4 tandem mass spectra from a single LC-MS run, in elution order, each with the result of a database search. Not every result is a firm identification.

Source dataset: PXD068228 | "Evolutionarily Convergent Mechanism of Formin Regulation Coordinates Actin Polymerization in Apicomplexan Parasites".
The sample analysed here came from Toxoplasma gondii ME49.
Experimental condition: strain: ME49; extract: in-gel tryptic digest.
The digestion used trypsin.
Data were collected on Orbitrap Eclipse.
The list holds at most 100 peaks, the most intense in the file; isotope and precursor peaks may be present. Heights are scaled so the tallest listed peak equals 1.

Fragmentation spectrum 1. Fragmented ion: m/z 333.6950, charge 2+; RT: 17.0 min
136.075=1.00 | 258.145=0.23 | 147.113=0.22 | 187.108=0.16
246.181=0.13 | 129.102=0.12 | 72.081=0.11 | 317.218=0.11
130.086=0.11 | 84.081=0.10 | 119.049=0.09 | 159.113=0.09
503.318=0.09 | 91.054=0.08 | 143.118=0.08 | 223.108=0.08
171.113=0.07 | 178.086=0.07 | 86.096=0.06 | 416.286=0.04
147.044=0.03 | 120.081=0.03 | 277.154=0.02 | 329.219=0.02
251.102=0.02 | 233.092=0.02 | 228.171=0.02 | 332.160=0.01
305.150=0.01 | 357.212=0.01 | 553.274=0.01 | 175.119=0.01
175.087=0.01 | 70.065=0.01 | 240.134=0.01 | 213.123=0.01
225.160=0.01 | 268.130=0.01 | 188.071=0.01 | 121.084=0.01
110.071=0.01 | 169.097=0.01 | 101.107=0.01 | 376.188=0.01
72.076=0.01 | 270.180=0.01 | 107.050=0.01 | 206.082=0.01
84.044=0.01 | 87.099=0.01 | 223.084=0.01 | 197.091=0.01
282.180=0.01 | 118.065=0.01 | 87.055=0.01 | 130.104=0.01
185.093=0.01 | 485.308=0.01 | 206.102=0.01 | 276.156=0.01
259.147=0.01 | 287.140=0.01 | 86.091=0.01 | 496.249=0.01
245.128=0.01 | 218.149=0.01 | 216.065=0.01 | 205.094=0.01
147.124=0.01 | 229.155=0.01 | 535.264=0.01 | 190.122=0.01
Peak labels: nothing assigned
Call: unassigned

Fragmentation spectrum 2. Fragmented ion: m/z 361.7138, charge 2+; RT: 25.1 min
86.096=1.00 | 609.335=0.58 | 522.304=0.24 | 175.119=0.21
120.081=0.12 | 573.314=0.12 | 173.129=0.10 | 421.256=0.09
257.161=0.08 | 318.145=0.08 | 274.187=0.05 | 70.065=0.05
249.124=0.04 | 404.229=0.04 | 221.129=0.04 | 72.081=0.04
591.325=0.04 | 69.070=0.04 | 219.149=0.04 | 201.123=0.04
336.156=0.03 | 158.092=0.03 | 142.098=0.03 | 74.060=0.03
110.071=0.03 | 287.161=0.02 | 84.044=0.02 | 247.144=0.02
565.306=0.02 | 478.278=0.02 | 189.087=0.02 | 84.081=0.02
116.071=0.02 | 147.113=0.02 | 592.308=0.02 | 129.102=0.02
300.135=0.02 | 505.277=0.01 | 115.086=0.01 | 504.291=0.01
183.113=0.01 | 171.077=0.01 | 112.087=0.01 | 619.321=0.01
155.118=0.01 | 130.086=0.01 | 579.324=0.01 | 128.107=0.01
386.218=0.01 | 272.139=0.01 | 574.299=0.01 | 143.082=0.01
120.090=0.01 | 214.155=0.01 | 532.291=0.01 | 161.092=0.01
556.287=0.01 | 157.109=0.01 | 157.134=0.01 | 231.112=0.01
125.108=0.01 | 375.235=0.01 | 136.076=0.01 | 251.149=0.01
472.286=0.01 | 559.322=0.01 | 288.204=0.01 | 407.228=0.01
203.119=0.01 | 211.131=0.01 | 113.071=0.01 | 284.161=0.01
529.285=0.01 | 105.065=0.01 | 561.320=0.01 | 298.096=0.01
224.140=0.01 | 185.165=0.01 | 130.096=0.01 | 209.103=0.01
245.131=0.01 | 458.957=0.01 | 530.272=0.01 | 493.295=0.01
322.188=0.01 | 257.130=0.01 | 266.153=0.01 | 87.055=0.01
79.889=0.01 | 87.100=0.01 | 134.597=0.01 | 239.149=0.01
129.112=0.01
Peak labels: nothing assigned
Call: unknown

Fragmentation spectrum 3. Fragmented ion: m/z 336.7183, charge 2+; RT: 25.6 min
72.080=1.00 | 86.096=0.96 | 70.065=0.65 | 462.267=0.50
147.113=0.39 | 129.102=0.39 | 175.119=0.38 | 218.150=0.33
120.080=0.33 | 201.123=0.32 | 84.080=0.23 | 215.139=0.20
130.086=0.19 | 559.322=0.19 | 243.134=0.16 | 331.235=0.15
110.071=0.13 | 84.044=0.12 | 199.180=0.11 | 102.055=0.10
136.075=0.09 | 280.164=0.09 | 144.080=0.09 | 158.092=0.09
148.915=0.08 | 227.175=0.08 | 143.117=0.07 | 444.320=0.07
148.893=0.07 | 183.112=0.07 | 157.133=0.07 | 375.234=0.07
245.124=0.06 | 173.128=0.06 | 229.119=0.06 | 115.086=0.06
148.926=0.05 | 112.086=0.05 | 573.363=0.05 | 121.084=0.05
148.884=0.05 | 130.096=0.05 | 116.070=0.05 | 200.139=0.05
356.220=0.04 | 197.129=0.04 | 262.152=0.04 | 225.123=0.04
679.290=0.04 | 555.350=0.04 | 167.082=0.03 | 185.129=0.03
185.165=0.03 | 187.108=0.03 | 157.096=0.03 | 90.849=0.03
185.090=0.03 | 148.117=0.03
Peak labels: nothing assigned
Call: unknown

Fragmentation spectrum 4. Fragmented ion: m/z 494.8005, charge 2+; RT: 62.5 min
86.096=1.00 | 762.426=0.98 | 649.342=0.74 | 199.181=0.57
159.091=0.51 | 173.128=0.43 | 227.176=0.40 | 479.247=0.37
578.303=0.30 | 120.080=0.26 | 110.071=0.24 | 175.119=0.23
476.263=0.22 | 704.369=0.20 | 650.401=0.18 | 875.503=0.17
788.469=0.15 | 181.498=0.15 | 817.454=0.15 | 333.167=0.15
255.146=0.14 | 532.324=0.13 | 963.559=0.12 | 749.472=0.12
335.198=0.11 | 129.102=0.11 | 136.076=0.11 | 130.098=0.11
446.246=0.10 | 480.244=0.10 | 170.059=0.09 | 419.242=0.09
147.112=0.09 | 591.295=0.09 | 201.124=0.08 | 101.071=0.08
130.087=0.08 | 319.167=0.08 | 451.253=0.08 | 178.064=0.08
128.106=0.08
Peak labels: 175.119 -> y1 | 578.303 -> y4 | 649.342 -> y5 | 762.426 -> y6 | 875.503 -> y7 | 227.176 -> b2 | 199.181 -> a2 | 86.096 -> L/I immonium | 101.071 -> Q immonium | 120.080 -> F immonium
Call: LLLAFQQR
Probability correct: 0.90